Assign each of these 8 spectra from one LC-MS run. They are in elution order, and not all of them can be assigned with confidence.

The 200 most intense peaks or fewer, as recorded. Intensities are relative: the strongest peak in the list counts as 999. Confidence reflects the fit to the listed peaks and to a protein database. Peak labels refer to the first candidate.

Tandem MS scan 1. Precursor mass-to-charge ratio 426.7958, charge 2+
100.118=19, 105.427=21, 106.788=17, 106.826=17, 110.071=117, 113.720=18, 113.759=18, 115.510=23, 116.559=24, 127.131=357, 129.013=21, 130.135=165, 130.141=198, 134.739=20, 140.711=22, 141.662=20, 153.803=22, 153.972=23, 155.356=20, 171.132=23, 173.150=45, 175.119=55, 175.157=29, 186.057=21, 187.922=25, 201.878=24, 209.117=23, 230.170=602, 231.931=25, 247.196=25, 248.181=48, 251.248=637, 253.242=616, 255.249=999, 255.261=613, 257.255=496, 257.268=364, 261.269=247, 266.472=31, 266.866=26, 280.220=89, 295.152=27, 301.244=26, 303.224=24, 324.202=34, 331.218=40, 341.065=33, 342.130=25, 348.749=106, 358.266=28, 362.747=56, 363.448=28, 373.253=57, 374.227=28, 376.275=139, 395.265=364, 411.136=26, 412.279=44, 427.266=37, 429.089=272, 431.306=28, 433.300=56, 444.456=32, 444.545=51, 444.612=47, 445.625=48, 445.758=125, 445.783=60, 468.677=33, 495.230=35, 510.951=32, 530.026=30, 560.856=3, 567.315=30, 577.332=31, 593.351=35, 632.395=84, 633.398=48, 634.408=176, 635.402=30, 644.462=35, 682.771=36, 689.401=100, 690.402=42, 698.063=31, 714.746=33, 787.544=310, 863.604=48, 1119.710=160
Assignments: nothing assigned
Peptide call: no confident match

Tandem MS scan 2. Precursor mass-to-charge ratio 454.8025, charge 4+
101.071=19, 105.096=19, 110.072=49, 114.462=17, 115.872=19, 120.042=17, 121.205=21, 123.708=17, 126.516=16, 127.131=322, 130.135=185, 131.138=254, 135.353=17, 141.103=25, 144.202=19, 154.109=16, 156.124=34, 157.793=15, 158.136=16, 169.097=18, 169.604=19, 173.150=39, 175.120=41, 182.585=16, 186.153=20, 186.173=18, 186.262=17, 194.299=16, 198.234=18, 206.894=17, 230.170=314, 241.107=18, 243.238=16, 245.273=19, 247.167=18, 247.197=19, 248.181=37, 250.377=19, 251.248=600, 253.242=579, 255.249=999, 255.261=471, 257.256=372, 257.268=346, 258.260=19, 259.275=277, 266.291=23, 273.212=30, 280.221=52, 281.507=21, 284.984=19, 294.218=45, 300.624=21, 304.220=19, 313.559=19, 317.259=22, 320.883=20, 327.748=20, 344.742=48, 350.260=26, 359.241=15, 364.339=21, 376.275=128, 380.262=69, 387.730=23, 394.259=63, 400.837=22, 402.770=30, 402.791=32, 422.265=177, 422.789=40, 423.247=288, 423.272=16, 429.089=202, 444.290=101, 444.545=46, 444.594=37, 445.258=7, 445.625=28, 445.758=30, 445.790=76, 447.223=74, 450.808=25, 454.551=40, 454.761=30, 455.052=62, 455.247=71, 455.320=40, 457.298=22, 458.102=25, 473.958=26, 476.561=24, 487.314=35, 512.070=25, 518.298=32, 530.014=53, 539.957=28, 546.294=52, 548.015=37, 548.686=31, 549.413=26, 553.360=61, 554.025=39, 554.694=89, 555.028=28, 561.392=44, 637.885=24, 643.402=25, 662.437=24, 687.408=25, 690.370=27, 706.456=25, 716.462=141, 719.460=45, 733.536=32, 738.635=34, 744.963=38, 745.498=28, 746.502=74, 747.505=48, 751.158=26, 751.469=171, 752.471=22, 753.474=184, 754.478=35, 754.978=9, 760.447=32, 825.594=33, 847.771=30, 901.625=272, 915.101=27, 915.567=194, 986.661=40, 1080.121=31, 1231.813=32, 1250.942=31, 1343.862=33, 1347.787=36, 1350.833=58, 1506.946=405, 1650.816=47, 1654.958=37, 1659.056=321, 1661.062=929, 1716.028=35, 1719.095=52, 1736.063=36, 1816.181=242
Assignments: 101.071 -> imm Q | 127.131 -> tag reporter | 130.135 -> tag reporter | 131.138 -> tag reporter | 230.170 -> intact tag | 294.218 -> b1^2+ | 376.275 -> y1 | 394.259 -> b3^2+ | 402.791 -> y3^2+ | 733.536 -> y2 | 901.625 -> y4 | 915.567 -> b4 | 1816.181 -> precursor
Peptide call: (+229.16)-K(+229.16)EAQPAK(+229.16)K(+229.16)
How sure: 0.90
Other contenders: none in contention
Calculated mass: 1815.1753 Da; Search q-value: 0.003; Taxon: Cyprinodon variegatus; Order taken from the database: E2-A3

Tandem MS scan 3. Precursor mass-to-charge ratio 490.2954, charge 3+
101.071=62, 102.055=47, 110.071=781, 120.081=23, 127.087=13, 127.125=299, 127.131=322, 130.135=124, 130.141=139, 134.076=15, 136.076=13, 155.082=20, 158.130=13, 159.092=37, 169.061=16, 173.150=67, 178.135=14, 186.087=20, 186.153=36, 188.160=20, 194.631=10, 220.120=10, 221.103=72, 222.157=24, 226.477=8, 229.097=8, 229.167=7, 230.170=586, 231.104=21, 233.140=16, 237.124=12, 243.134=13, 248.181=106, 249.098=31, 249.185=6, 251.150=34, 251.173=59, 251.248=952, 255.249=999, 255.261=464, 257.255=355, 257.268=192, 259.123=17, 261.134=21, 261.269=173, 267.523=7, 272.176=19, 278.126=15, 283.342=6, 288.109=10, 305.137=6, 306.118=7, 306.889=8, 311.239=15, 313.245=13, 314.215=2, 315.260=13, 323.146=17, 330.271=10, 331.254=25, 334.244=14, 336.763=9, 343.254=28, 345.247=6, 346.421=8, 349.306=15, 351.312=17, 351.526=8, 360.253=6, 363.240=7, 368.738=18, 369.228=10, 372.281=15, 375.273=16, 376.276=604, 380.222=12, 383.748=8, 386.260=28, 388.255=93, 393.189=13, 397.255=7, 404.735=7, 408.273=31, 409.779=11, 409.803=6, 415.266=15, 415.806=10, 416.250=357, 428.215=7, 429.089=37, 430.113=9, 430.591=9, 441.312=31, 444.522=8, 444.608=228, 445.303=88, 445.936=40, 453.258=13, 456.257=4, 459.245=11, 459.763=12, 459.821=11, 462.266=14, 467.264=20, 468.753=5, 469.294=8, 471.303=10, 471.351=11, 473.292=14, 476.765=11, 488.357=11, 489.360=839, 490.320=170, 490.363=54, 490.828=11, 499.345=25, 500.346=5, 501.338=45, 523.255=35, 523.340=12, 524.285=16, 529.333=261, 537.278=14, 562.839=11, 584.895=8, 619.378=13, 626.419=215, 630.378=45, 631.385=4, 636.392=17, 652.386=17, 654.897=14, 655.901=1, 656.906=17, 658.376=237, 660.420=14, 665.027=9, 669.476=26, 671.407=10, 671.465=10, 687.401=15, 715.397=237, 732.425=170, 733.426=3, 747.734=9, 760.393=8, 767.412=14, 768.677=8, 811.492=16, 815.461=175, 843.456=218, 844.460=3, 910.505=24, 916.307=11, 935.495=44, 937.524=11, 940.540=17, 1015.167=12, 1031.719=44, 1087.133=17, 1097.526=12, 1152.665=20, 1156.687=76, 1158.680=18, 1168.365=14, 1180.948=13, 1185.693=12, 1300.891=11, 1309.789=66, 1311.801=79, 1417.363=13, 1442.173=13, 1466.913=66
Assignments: 101.071 -> imm Q | 102.055 -> imm E | 110.071 -> imm H | 127.125 -> tag reporter | 127.131 -> tag reporter | 130.135 -> tag reporter | 130.141 -> tag reporter | 159.092 -> imm W | 230.170 -> intact tag | 323.146 -> internal GQH | 369.228 -> y4-NH3^2+ | 376.276 -> y1 | 388.255 -> a1 | 416.250 -> b1 | 428.215 -> internal IEGQ | 471.351 -> y2-H2O | 501.338 -> a2 | 529.333 -> b2 | 626.419 -> y3 | 630.378 -> a3 | 631.385 -> a3 M+1 | 658.376 -> b3 | 687.401 -> a4 | 715.397 -> b4 | 811.492 -> y5 | 815.461 -> a5 | 843.456 -> b5 | 844.460 -> b5 M+1 | 940.540 -> y6
Peptide call: (+229.16)-WIEGQHLK(+229.16)
How sure: 0.80
Other contenders: none in contention

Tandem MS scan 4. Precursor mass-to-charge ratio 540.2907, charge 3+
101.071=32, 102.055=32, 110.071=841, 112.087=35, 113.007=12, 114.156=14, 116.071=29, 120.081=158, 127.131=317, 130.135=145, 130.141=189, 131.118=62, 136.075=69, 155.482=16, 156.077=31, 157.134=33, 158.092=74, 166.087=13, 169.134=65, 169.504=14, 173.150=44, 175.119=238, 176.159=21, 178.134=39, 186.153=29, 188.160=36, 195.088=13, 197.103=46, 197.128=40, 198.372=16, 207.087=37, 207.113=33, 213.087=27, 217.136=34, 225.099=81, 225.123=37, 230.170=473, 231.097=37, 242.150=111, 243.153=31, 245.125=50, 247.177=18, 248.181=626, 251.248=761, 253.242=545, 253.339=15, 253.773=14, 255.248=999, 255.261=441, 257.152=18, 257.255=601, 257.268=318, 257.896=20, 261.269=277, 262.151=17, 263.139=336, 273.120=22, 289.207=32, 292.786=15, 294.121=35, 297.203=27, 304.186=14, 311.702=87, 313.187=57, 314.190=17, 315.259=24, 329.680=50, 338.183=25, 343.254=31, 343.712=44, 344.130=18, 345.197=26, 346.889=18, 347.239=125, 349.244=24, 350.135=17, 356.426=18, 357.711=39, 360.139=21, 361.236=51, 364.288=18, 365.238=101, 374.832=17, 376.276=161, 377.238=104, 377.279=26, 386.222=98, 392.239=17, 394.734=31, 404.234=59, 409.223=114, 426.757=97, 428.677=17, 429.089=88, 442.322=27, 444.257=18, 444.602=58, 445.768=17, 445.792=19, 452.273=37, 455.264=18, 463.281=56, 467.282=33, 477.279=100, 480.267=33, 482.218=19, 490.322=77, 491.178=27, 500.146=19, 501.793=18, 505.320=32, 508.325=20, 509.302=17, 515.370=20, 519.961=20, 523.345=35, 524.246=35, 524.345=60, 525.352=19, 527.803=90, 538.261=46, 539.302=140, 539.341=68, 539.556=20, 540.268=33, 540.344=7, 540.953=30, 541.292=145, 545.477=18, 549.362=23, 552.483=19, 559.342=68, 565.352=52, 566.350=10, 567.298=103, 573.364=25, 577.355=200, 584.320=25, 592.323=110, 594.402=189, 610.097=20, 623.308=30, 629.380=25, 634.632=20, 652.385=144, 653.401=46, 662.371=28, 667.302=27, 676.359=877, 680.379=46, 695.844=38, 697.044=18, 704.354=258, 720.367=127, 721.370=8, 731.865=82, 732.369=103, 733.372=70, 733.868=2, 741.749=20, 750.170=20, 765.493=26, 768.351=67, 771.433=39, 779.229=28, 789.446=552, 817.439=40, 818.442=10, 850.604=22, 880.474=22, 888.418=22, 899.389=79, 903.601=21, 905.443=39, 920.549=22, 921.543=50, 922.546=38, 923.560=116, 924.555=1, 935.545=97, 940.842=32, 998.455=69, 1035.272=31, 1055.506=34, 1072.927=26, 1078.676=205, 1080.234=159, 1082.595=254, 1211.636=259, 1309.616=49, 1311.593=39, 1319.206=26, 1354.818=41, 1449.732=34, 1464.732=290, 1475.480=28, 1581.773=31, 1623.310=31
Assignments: 101.071 -> imm Q | 110.071 -> imm H | 112.087 -> imm R-NH3 | 120.081 -> imm F | 127.131 -> tag reporter | 130.135 -> tag reporter | 130.141 -> tag reporter | 158.092 -> y1-NH3 | 175.119 -> y1 | 230.170 -> intact tag | 273.120 -> y2-NH3 | 349.244 -> a1 | 357.711 -> b4^2+ | 377.238 -> b1 | 386.222 -> b5^2+ | 490.322 -> b2 | 524.246 -> y4 | 549.362 -> a3 | 559.342 -> b3-H2O | 577.355 -> b3 | 623.308 -> y5 | 720.367 -> y6 | 721.370 -> y6 M+1 | 771.433 -> b5 | 888.418 -> y8-NH3 | 905.443 -> y8
Peptide call: (+229.16)-FLSHGQPVSFDR
How sure: 0.85
Other contenders: none in contention
Calculated mass: 1617.8466 Da; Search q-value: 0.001; Taxon: Cyprinodon variegatus; Order taken from the database: S9-D11

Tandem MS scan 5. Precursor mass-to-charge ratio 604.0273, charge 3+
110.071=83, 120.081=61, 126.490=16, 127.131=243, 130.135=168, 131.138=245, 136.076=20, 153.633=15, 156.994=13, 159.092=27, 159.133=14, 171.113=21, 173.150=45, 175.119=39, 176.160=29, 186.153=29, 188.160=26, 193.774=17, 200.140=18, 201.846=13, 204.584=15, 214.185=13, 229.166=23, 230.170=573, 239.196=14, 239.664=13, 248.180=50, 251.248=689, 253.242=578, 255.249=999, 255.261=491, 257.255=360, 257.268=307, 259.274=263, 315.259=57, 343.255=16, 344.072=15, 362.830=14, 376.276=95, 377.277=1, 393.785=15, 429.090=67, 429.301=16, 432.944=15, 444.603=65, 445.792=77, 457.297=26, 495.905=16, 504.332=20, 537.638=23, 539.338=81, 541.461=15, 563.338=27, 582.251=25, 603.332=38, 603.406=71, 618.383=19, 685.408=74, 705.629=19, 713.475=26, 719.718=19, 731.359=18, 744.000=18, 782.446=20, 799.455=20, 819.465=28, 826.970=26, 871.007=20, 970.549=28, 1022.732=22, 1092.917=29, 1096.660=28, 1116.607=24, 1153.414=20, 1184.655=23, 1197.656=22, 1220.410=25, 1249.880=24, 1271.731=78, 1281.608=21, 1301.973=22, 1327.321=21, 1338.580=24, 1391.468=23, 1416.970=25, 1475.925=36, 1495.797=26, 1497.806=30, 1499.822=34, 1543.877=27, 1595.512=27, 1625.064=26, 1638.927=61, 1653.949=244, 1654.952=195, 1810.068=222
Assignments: 127.131 -> tag reporter | 130.135 -> tag reporter | 131.138 -> tag reporter | 136.076 -> imm Y | 230.170 -> intact tag | 315.259 -> a1 | 343.255 -> b1 | 376.276 -> y1 | 377.277 -> y1 M+1 | 429.301 -> a2 | 457.297 -> b2 | 539.338 -> y2 | 563.338 -> y5^2+ | 685.408 -> b4 | 799.455 -> b5 | 1271.731 -> b7 | 1810.068 -> precursor
Peptide call: (+229.16)-LNLDNK(+229.16)DYK(+229.16)
How sure: 0.75
Other contenders: none in contention

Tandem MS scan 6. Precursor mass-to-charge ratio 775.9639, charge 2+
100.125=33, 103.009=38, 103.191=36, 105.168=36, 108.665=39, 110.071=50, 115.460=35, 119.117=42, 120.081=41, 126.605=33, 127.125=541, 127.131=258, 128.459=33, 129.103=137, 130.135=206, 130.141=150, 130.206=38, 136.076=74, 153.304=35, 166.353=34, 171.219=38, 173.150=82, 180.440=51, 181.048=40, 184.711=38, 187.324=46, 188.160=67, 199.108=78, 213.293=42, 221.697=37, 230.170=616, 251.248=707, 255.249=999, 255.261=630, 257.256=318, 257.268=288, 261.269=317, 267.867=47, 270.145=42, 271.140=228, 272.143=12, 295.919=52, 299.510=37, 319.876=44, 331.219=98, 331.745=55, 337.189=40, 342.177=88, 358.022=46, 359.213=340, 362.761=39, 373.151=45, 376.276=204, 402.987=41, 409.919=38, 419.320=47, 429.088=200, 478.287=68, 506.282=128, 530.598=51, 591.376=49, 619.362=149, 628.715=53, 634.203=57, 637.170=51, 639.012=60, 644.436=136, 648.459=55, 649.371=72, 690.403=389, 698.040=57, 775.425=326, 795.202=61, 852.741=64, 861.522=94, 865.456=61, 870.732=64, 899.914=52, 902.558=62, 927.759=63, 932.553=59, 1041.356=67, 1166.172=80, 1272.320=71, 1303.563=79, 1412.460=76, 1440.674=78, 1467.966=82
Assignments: 120.081 -> imm F | 127.125 -> tag reporter | 127.131 -> tag reporter | 130.135 -> tag reporter | 130.141 -> tag reporter | 230.170 -> intact tag | 331.219 -> a1 | 359.213 -> b1 | 376.276 -> y1 | 478.287 -> a2 | 506.282 -> b2 | 591.376 -> a3 | 619.362 -> b3 | 649.371 -> y4 | 690.403 -> b4 | 861.522 -> y6 | 902.558 -> b6 | 932.553 -> y7
Peptide call: (+229.16)-EFLALVGSEK(+229.16)
How sure: 0.75
Other contenders: none in contention

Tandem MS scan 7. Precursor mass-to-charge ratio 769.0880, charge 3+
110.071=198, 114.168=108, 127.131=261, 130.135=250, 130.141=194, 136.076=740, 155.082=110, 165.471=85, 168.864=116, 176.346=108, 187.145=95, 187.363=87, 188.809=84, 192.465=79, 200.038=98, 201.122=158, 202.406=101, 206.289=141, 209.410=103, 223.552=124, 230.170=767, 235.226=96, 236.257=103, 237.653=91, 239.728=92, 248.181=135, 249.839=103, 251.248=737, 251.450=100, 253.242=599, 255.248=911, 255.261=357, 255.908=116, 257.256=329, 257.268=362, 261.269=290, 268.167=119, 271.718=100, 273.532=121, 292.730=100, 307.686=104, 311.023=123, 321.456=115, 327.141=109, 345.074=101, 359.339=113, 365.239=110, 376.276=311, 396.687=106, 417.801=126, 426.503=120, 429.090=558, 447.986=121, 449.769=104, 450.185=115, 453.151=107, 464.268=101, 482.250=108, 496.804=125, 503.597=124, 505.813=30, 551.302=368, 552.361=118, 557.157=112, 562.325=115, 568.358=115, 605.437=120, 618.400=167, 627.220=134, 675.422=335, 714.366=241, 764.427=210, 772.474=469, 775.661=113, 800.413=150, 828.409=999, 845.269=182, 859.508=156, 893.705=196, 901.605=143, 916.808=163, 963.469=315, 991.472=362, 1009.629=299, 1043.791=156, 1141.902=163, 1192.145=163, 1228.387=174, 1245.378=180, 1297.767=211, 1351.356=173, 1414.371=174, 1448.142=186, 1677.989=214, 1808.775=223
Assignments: 127.131 -> tag reporter | 130.135 -> tag reporter | 130.141 -> tag reporter | 136.076 -> imm Y | 230.170 -> intact tag | 268.167 -> internal PGL | 365.239 -> a1 | 376.276 -> y1 | 464.268 -> b2 | 551.302 -> b3 | 618.400 -> y3 | 675.422 -> y4 | 714.366 -> b4 | 772.474 -> y5 | 800.413 -> a5 | 828.409 -> b5 | 859.508 -> y6 | 991.472 -> b6 | 1297.767 -> y10-NH3
Peptide call: (+229.16)-YASYNYLQTLSPGLEK(+229.16)
How sure: 0.99
Other contenders: none in contention
Calculated mass: 2304.2407 Da; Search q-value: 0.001; Taxon: Cyprinodon variegatus; Order taken from the database: Y1-A2, L7-L10, L14-E15

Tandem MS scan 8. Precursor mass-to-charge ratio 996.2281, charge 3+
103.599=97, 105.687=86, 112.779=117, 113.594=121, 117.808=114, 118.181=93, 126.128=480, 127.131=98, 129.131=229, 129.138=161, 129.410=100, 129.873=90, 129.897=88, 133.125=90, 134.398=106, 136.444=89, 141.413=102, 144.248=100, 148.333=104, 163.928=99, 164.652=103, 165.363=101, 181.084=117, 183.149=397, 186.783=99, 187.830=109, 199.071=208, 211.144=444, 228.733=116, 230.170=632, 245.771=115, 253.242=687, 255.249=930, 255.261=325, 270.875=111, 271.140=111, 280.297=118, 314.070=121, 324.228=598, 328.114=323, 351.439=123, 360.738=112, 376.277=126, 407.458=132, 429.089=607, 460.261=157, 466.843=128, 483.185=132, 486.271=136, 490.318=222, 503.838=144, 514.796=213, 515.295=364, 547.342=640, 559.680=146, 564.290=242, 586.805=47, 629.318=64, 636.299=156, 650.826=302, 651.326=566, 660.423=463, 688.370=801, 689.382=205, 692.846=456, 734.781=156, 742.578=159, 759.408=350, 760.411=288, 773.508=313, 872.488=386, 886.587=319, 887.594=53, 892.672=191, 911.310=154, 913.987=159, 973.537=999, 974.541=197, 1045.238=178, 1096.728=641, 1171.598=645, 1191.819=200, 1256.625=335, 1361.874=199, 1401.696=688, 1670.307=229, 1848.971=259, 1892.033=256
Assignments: nothing assigned
Peptide call: unknown

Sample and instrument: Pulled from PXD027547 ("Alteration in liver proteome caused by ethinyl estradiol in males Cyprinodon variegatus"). Organism of origin: Cyprinodon variegatus. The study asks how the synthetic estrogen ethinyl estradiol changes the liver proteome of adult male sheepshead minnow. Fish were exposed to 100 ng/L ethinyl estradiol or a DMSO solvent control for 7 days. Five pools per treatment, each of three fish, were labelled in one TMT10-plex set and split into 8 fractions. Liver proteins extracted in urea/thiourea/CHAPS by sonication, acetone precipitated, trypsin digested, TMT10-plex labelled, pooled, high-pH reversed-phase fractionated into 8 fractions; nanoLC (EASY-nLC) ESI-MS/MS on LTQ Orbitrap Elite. Recorded for this sample: run type: fraction series; material: liver; sex: male; TMT mix: 5 ethinyl estradiol 100 ng/L pools and 5 solvent control (DMSO) pools; time: 7 days exposure. Proteolytic enzyme: trypsin. Instrument: LTQ Orbitrap Elite.